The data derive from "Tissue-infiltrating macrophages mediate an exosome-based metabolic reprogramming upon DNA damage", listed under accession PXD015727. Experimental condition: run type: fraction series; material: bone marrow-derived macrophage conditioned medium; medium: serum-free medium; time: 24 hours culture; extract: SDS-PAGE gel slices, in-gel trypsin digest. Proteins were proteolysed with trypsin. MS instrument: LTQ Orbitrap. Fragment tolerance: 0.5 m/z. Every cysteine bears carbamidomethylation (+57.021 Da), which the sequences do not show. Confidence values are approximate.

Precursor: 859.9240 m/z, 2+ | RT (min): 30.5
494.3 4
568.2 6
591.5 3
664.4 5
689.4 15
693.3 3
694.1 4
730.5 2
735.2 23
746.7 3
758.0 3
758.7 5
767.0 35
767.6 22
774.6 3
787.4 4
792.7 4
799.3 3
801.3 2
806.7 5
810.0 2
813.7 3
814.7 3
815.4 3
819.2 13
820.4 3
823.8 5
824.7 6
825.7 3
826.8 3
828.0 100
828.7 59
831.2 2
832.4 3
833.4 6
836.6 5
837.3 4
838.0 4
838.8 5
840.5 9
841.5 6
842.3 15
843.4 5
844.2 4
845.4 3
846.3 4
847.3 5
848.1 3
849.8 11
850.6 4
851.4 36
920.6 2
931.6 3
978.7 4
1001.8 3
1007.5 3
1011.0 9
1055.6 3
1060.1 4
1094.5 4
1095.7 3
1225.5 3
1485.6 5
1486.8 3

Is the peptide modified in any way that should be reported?
Yes; oxidation on M6.

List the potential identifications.
ADFSGM(ox)SSKQGLFLSK
Conf.: near certain

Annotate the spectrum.
  494.3 y4
  664.4 y6
  920.6 y8
  1007.5 y9
  767.0 y14 2+
  799.3 b8
  1055.6 b10
  1225.5 b12
  1485.6 b14
  851.4 precursor-H2O 2+
  1486.8 b14 isotope